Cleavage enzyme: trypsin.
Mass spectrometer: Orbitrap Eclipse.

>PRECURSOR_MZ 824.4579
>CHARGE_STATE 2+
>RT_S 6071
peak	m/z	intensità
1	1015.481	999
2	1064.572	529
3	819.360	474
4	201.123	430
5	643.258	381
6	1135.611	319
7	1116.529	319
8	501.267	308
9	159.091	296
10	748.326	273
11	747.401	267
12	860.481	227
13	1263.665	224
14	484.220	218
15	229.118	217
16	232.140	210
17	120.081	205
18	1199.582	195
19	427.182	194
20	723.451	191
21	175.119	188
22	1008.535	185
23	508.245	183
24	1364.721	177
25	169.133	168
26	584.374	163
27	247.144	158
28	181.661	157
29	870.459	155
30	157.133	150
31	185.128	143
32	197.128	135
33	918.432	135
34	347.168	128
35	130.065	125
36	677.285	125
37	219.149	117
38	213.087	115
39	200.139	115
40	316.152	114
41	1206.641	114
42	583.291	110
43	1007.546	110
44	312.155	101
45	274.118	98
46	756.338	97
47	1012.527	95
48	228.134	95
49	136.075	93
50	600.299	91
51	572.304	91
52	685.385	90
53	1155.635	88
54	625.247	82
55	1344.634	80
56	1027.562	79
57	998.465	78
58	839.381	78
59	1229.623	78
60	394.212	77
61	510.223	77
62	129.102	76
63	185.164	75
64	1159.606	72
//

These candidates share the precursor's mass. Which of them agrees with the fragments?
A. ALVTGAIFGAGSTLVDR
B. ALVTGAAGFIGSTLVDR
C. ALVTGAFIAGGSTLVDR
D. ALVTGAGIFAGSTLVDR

ALVTGAAGFIGSTLVDR, listed as B. The b and y ions that match come to 7 for A, 10 for B, 7 for C and 7 for D.

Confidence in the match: very high
Peaks accounted for:
y(1)	175.119
y(7)	747.401
y(8)	860.481
y(9)	1007.546
y(10)	1064.572
y(11)	1135.611
y(12)	1206.641
y(13)	1263.665
y(14)	1364.721
b(2)	185.128
b(12)-H2O	1027.562
a(2)	157.133
immonium F	120.081
Probable second peptide in the scan: DLSWVPDVDTDITPVAANTDDGR [z=3] - b(2) 229.118, y(2) 232.140, b(3) 316.152, y(3) 347.168, y(6) 677.285, y(7) 748.326, y(8) 819.360, y(9) 918.432, y(10) 1015.481, y(11) 1116.529, y(13) 1344.634